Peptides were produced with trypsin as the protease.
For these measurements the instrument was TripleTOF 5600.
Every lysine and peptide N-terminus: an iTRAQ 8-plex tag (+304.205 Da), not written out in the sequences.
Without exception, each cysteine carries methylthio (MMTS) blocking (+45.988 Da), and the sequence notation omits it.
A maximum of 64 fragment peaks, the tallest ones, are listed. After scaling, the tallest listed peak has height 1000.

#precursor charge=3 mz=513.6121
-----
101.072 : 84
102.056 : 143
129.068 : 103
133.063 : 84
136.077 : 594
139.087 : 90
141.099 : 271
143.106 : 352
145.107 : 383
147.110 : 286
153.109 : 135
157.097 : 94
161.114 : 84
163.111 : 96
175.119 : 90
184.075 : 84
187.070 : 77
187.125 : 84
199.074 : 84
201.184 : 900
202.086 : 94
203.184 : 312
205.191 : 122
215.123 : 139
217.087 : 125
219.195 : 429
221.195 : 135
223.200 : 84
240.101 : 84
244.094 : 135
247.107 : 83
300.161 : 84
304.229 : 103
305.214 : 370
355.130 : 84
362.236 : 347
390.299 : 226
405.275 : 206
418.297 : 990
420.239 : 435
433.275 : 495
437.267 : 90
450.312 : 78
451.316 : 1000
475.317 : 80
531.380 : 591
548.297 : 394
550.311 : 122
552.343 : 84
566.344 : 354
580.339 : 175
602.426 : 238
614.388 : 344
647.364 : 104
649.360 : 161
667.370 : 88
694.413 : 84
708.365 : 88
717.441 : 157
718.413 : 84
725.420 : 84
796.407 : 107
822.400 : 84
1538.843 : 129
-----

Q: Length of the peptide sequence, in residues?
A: The peptide is 8 residues long.

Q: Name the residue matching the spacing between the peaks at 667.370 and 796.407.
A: Observed 129.037, residue mass 129.043, matched to glutamate (E).

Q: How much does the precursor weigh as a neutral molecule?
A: 1537.814 Da, which is the difference m/z − 1.00728 multiplied by 3.

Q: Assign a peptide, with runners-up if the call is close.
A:
1. GAFSEEYK (very high, 99%)

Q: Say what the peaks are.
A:
ion	m/z
y1	451.316
imm(Y)	136.077
b2	433.275
cleaved tag	305.214
b1	362.236
y2	614.388
a2	405.275
b3	580.339
b4-H2O	649.360
imm(E)	102.056
b5	796.407
b4	667.370
a3	552.343
y3-H2O	725.420

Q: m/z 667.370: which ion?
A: m/z 667.370 corresponds to b4, i.e. the first 4 residues (GAFS), charge 1+.

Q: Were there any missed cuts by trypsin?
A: No site was missed.

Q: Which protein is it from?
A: 2',3'-cyclic-nucleotide 3'-phosphodiesterase (CNP, P09543), residues 94 to 101.